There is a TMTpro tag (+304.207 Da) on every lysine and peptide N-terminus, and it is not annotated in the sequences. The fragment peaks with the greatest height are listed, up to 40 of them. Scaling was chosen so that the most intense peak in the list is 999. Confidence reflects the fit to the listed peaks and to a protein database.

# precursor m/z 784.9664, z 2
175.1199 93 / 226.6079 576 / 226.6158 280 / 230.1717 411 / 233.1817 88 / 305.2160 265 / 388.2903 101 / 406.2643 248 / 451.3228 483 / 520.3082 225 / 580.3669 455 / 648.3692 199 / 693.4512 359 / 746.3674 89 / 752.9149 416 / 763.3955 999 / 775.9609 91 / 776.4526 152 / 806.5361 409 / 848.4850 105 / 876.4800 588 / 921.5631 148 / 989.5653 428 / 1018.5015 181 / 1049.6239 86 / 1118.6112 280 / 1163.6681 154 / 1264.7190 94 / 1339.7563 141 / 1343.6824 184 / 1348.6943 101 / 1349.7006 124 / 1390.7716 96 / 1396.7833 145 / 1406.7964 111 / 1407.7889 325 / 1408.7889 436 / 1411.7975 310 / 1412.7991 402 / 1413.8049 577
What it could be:
1) TNQDLLEK | 0.99
Elemental formula: C56[13C]14H119N13[15N]4O22
Calculated monoisotopic mass: 1567.9067 Da
Mass error: +7.4 ppm
Matched intensity: 53%
Protein: Janus kinase and microtubule-interacting protein 1 (Jakmip1, Q8BVL9)
Position in protein: 562-569
Species: Mus musculus
Observed mass: 1567.918 Da
Order not fixed by the main ion series: none
Marked peaks: 451.3228 (y1) | 580.3669 (y2) | 693.4512 (y3) | 806.5361 (y4) | 921.5631 (y5) | 1049.6239 (y6) | 1163.6681 (y7) | 406.2643 (b1) | 520.3082 (b2) | 648.3692 (b3) | 763.3955 (b4) | 876.4800 (b5) | 989.5653 (b6) | 1118.6112 (b7) | 746.3674 (b4-NH3) | 848.4850 (a5) | 775.9609 (p-H2O++) | 776.4526 (p-NH3++) | 305.2160 (tag ion)

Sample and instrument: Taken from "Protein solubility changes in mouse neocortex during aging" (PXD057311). The material is from Mus musculus. The sample: run type: fraction series; material: neocortex; fraction: basic pH fraction 64. Cleaved with trypsin. Fragmentation was carried out by HCD, with Orbitrap Exploris 480 as the instrument.